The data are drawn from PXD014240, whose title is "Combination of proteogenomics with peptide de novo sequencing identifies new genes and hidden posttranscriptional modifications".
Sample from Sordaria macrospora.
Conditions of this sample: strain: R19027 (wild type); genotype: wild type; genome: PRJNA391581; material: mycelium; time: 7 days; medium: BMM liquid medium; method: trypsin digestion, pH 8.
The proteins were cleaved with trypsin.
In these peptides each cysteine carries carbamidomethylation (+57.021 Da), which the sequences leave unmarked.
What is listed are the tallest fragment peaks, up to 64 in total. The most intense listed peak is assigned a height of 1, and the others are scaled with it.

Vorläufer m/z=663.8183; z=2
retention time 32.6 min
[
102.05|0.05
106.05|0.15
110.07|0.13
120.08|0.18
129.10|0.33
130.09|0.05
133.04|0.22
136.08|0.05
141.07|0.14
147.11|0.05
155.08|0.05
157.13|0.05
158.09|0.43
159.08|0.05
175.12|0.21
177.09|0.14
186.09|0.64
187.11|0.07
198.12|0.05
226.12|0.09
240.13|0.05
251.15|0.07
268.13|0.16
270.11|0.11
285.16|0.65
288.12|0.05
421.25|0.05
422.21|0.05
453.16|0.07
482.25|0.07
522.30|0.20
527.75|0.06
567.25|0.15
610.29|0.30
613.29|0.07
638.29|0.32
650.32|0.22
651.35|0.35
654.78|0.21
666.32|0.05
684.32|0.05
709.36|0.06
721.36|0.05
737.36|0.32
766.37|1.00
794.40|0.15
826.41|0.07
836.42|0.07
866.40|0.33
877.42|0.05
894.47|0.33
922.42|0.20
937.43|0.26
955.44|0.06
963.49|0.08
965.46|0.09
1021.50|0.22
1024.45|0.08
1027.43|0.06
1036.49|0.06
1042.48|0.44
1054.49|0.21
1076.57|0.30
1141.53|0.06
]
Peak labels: 106.05: y1; 177.09: y2; 613.29: y6; 684.32: y7; 826.41: y9; 955.44: y10; 1042.48: y11; 1141.53: y12; 186.09: b2; 285.16: b3; 922.42: b10; 1021.50: b11; 159.08: y2-H2O; 288.12: y3-H2O; 666.32: y7-H2O; 737.36: y8-H2O; 937.43: y10-H2O; 1024.45: y11-H2O; 268.13: b3-NH3; 158.09: a2; 102.05: E immonium; 110.07: H immonium
Suggested sequence: NAVSEAAAHAVEAS - near certain
Molecular formula: C54H87N17O22
Calculated mass: 1325.6212 Da
Intensity explained: 39%
Cleavages seen: 10 of 13
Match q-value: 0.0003
Species: Sordaria macrospora
Precursor neutral mass: 1325.622 Da
Termini: one end was not made by the enzyme